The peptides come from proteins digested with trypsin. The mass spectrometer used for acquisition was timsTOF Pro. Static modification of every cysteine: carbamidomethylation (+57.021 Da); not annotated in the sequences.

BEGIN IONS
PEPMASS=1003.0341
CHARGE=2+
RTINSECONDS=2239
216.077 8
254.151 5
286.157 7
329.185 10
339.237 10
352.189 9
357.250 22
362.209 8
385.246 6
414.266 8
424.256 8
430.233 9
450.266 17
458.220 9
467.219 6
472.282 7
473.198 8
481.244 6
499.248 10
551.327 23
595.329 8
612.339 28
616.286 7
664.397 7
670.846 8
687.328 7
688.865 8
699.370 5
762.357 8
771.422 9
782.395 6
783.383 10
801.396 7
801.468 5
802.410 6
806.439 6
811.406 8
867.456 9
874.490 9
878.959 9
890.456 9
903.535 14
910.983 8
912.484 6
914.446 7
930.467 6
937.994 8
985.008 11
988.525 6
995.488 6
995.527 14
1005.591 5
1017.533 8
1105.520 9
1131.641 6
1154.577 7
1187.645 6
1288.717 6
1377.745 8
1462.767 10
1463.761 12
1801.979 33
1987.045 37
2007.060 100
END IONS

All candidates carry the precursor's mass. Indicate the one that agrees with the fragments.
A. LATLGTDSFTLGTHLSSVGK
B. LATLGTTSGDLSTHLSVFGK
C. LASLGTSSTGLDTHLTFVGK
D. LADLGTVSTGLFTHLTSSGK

Choose C, LASLGTSSTGLDTHLTFVGK.

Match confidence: confident
Peaks accounted for:
ion	m/z
b3-18	254.151
a4	357.250
int(LTF)	362.209
b4	385.246
b5-18	424.256
y4	450.266
y5	551.327
b7-18	612.339
y6	664.397
b8-18	699.370
y15^2+	782.395
y7	801.468
y16-17^2+	802.410
y17^2+	867.456
y18^2+	910.983
y19-17^2+	937.994
b11	988.525
y9	1017.533
y11	1187.645
y14	1462.767
y14 iso1	1463.761